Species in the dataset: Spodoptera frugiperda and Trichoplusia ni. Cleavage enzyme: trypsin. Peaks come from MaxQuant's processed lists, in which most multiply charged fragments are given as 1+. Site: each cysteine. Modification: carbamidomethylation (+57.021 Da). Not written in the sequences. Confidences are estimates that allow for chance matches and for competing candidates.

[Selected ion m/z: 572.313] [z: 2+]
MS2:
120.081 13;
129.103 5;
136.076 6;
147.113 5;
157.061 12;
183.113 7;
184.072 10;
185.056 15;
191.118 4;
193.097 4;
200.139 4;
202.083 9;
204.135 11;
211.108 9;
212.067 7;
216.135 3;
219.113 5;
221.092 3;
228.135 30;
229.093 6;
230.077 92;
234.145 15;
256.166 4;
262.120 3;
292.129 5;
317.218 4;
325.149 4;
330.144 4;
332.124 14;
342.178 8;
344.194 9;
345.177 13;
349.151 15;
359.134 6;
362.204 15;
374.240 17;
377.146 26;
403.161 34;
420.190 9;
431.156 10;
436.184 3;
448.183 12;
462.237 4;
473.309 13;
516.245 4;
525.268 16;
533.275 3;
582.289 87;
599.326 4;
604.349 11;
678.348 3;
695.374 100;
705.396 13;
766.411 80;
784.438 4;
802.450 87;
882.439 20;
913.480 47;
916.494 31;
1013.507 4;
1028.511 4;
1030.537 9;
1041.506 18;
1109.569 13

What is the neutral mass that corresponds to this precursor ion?
That works out to 1142.611 Da: (m/z − 1.00728) × 2.

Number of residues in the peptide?
The peptide is 11 residues long.

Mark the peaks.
{"y1": 147.113, "y2": 204.135, "y3": 317.218, "y4": 374.240, "y5": 473.309, "y6": 604.349, "y7": 705.396, "y8": 802.450, "y9": 916.494, "y10": 1030.537, "b2": 228.135, "b3": 342.178, "y1-H2O": 129.103, "y7-H2O^2": 344.194, "y8-H2O": 784.438, "y10-NH3": 1013.507, "b2-NH3": 211.108, "b3-NH3": 325.149, "a2": 200.139, "internal PTMVGL": 599.326}

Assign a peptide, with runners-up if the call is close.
{"LNNPTMVGLGK": "99%"}

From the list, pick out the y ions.
y1, y2, y3, y4, y5, y6, y7, y8, y9 and y10.

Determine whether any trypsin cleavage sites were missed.
Zero.

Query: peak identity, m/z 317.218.
That peak, m/z 317.218, is y3: the last 3 residues (LGK), charge 1+.

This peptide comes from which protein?
Uncharacterized protein LOC113500244 (LOC113500244, A0A7E5W8D7, Trichoplusia ni), residues 231 to 241.